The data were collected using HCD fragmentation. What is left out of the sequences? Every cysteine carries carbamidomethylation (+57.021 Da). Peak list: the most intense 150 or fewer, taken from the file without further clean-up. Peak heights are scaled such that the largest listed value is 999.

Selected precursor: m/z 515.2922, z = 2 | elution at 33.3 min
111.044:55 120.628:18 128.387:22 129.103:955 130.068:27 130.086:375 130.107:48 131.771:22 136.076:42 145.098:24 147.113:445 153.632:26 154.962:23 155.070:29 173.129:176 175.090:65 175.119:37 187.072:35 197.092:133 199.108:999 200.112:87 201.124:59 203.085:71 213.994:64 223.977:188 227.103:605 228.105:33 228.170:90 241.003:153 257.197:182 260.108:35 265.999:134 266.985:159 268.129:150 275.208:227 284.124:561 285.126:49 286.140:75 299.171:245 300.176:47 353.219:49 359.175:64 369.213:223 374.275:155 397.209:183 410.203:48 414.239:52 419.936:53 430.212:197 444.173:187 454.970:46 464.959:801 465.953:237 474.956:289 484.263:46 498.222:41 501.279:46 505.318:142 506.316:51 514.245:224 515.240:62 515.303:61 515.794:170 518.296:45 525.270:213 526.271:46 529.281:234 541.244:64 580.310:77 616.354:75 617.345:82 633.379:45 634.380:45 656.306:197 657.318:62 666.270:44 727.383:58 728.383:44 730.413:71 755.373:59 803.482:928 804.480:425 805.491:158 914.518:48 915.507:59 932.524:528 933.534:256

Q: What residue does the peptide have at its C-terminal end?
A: Lysine (K).

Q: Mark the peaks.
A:
* 147.113 = y1 +K
* 275.208 = y2 +K
* 374.275 = y3 +V
* 505.318 = y4 +M
* 633.379 = y5 +Q
* 803.482 = y7 +GL
* 932.524 = y8 +E
* 227.103 = b2 +PE
* 284.124 = b3 +G
* 397.209 = b4 +L
* 525.270 = b5 +Q
* 656.306 = b6 +M
* 755.373 = b7 +V
* 129.103 = y1-H2O
* 130.086 = y1-NH3
* 257.197 = y2-H2O
* 616.354 = y5-NH3
* 914.518 = y8-H2O
* 915.507 = y8-NH3
* 199.108 = a2
* 369.213 = a4
* 727.383 = a7
* 187.072 = internal EG
* 228.170 = internal VK
* 260.108 = internal QM
* 299.171 = internal GLQ
* 359.175 = internal QMV
* 430.212 = internal GLQM
* 130.107 = y1-H2O M+1
* 200.112 = a2 M+1
* 228.105 = b2 M+1
* 285.126 = b3 M+1
* 300.176 = internal GLQ M+1
* 526.271 = b5 M+1
* 728.383 = a7 M+1
* 804.480 = y7 M+1
* 805.491 = y7 M+2
* 933.534 = y8 M+1

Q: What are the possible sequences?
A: PEGLQMVKK, probability 99%

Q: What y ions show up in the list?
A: y1, y2, y3, y4, y5, y7 and y8.

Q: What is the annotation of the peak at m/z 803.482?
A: m/z 803.482 is identified as y7, representing the last 7 residues (GLQMVKK), charge 1+.

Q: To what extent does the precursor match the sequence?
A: Since the calculated m/z is 515.2917, the error works out to +1.0 ppm.